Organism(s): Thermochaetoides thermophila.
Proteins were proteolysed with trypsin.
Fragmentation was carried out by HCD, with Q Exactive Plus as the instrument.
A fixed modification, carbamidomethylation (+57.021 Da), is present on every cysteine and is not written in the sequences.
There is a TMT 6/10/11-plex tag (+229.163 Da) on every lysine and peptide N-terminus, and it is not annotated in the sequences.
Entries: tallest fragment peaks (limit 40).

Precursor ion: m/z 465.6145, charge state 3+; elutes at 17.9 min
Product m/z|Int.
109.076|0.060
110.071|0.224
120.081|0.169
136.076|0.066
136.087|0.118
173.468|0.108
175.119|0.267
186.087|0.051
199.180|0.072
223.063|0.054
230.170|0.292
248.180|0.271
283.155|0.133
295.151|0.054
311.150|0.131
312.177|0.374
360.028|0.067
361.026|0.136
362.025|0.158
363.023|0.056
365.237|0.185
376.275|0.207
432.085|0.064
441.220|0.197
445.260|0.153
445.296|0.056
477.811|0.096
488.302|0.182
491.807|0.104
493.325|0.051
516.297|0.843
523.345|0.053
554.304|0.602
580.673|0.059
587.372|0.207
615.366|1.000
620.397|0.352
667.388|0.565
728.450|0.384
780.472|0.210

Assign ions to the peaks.
175.119 y1 +R | 312.177 y2 +H | 441.220 y3 +E | 554.304 y4 +L | 667.388 y5 +I | 780.472 y6 +I | 445.260 b3 +TGG | 516.297 b4 +A | 615.366 b5 +V | 728.450 b6 +I | 295.151 y2-NH3 | 488.302 a4 | 587.372 a5 | 186.087 int. GGA | 110.071 imm(H) | 230.170 whole tag

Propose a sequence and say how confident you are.
TGGAVIILEHR (very high)

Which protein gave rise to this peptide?
Serine-type peptidase-like protein (CTHT_0045610, G0S9E9, Chaetomium thermophilum), residues 117 to 127.

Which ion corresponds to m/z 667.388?
m/z 667.388 is identified as y5, representing the last 5 residues (ILEHR), charge 1+.

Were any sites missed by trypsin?
Zero missed sites.

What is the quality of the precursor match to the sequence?
The theoretical value, m/z 465.6154, yields a relative error of -2.0 ppm.